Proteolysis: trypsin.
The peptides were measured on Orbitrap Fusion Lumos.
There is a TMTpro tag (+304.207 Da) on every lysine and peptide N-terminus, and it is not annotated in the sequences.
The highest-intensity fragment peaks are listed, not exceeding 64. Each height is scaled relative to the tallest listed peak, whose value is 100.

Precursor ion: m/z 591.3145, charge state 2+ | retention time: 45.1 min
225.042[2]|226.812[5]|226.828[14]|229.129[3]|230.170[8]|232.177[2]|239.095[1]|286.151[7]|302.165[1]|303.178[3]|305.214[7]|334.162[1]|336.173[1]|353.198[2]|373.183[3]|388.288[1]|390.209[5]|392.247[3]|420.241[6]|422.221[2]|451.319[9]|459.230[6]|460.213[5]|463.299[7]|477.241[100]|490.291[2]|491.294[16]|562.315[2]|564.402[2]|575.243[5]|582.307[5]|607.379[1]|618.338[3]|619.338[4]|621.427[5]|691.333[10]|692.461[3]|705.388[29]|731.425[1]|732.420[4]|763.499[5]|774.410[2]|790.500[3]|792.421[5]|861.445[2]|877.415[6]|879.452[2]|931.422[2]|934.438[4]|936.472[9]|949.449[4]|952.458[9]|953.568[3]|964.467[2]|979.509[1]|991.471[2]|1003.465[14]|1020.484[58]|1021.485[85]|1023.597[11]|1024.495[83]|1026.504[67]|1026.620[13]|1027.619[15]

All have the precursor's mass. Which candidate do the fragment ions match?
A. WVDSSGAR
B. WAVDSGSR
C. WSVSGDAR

Pick A, WVDSSGAR. Matched fragment ions of the b and y series: 9 for A, 2 for B and 3 for C.

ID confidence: 99%
Interpreted peaks:
229.129  y_2-NH3
286.151  y_3-NH3
303.178  y_3
305.214  intact tag
373.183  y_4-NH3
390.209  y_4
459.230  y_5-H2O
460.213  y_5-NH3
463.299  a_1
477.241  y_5
491.294  b_1
575.243  y_6-NH3
582.307  prec-H2O²⁺
691.333  y_7
705.388  b_3
774.410  b_4-H2O
792.421  b_4
861.445  b_5-H2O
879.452  b_5
936.472  b_6